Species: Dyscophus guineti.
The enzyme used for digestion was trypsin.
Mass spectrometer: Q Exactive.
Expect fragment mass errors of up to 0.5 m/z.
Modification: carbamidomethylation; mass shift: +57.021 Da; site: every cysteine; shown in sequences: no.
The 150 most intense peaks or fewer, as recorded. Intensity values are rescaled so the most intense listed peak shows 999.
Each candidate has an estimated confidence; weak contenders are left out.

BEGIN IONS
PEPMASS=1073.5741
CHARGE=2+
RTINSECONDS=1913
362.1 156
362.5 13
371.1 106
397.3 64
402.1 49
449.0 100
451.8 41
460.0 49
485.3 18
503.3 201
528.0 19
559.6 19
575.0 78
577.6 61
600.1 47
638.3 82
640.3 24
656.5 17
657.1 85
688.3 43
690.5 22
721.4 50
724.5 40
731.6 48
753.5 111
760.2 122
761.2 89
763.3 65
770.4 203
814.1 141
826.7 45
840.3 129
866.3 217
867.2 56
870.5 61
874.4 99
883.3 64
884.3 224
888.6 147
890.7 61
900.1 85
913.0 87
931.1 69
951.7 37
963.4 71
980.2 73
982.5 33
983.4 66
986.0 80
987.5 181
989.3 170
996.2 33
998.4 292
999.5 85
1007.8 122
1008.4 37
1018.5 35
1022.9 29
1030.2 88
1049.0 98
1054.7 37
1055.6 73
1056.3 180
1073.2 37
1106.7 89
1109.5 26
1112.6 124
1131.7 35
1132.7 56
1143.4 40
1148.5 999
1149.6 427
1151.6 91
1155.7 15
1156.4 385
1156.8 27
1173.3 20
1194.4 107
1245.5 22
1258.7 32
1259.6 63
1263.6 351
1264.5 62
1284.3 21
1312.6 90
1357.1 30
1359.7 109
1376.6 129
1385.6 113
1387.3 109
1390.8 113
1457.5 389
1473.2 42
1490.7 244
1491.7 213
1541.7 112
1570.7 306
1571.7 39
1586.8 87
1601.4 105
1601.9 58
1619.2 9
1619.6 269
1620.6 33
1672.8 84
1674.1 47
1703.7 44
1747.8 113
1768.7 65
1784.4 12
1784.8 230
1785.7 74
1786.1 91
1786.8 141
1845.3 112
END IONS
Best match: GDIIKENLDPYQAITIQSK [0.99]
Mods: none | Molecular formula: C95H156N24O32 | Calculated mass: 2145.1317 Da | Precursor error: +0.9 ppm | Explained intensity: 50% | Bonds covered: 13 of 18 | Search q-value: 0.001 | Observed mass: 2145.134 Da | Order not shown by the fragments: G1-D2, P10-Y11, T15-I16, Q17-K19
Assignments: y3 (362.1), a4 (371.1), b6-H2O (638.3), y7 (760.2), b7 (770.4), b8-NH3 (866.3), b8-NH3 M+1 (867.2), y8-H2O (870.5), y15^2 (874.4), b8 (883.3), y8 (888.6), y16^2 (931.1), y17^2 (987.5), b9 (998.4), b9 M+1 (999.5), y10 (1148.5), y10 M+1 (1149.6), y11-H2O (1245.5), b11 (1258.7), y11 (1263.6), y11 M+1 (1264.5), y12-NH3 (1359.7), y12 (1376.6), b13 (1457.5), y13 (1490.7), y13 M+1 (1491.7), b14 (1570.7), b14 M+1 (1571.7), y14 (1619.6), y14 M+1 (1620.6), y15 (1747.8), b16 (1784.8), b16 M+1 (1785.7)